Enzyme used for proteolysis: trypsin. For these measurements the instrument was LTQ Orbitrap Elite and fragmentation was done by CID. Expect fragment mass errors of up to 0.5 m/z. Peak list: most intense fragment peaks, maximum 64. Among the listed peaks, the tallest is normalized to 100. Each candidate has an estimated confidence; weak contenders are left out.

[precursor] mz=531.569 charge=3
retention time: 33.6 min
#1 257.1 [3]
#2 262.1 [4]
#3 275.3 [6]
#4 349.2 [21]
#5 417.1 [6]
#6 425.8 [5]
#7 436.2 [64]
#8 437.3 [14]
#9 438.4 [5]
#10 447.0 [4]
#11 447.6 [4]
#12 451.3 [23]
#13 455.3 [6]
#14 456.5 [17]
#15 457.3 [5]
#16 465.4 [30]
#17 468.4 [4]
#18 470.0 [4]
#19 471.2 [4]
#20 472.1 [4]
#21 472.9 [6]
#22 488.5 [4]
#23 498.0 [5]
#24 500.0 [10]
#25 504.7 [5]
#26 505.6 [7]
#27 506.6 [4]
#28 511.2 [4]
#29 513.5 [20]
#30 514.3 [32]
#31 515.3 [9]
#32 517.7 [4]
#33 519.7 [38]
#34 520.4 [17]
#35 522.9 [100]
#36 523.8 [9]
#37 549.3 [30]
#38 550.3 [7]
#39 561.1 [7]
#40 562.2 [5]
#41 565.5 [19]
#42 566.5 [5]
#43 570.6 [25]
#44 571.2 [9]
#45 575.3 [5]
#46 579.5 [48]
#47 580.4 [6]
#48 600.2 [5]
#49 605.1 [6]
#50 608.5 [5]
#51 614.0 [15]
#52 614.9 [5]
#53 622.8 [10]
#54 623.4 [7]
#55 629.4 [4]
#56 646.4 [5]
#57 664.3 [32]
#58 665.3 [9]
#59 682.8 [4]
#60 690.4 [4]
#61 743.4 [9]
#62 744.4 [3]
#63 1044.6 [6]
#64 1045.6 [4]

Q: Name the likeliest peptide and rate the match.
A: SSTHESNWDLSSSR 0.99

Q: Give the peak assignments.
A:
262.1	y2
349.2	y3
436.2	y4
549.3	y5
664.3	y6
425.8	y7^2
629.4	b6
743.4	b7
465.4	b8^2
522.9	b9^2
579.5	b10^2
622.8	b11^2
646.4	y6-H2O
456.5	b8-H2O^2
614.0	b11-H2O^2
570.6	b10-H2O^2 or b10-NH3^2
437.3	y4+i
550.3	y5+i
665.3	y6+i
744.4	b7+i

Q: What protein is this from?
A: OmpA family protein (KRQ00_001469, A0A9P3TZI3), residues 166 to 179; it is shared, with other genes numbering 2.

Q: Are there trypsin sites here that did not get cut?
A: Zero.

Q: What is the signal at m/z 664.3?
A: What appears at m/z 664.3 is y6, namely the last 6 residues (DLSSSR), charge 1+.

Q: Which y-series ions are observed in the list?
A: y2, y3, y4, y5, y6 and y7.